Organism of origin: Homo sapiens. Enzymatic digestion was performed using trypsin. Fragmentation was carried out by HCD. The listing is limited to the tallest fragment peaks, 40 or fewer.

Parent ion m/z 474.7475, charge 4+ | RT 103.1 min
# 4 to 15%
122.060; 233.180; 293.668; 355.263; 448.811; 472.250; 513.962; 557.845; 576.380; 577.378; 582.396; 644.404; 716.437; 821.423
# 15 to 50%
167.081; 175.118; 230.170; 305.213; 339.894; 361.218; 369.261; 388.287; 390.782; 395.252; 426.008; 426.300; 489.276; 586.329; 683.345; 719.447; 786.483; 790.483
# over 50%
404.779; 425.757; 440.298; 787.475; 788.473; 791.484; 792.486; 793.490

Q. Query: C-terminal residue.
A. The residue is arginine (R).

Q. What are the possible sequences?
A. [TMTpro]-K[TMTpro]AAS[Phospho]PS[Phospho]PQSVR
Confidence in the match: 99%

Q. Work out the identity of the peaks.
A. 175.118 y_1, 293.668 y_5²⁺, 305.213 tag ion, 361.218 y_3, 369.261 b_1²⁺, 404.779 b_2²⁺, 440.298 b_3²⁺, 472.250 y_4-NH3, 489.276 y_4, 586.329 y_5

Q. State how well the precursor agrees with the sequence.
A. The error is +2.4 ppm, given a calculated m/z of 474.7464.

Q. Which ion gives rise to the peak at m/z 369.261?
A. You are looking at b_1²⁺ at m/z 369.261, which corresponds to the first residue (K), charge 2+.